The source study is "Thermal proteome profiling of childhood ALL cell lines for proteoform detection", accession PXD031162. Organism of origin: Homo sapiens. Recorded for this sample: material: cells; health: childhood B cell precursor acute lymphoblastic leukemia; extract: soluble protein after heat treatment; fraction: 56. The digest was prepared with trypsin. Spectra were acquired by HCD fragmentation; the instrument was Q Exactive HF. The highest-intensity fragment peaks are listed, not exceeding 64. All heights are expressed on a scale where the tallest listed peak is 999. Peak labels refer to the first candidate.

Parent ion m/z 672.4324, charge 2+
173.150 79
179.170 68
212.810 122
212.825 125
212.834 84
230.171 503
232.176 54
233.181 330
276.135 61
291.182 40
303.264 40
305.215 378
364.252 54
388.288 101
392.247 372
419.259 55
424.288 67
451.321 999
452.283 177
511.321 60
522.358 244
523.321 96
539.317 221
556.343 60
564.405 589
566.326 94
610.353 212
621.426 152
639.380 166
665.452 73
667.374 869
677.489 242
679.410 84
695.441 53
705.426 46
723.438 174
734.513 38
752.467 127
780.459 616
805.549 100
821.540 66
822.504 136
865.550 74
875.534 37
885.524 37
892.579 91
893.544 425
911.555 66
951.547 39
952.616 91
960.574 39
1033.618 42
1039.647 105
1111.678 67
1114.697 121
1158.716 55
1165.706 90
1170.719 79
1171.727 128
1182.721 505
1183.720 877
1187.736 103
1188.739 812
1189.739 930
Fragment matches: 451.32 is y1, 522.36 is y2, 621.43 is y3, 734.51 is y4, 821.54 is y5, 892.58 is y6, 452.28 is b1, 523.32 is b2, 610.35 is b3, 723.44 is b4, 822.50 is b5, 893.54 is b6, 705.43 is b4-H2O, 875.53 is b6-H2O, 424.29 is a1, 695.44 is a4, 865.55 is a6, 305.22 is whole tag
Candidate sequences: {"[TMTpro]-FASIVAK[TMTpro]": "very high"}
Mods: a TMTpro tag on the N-terminus and a TMTpro tag on K7 | Precursor error: +2.4 ppm | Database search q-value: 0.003 | Observed mass: 1342.850 Da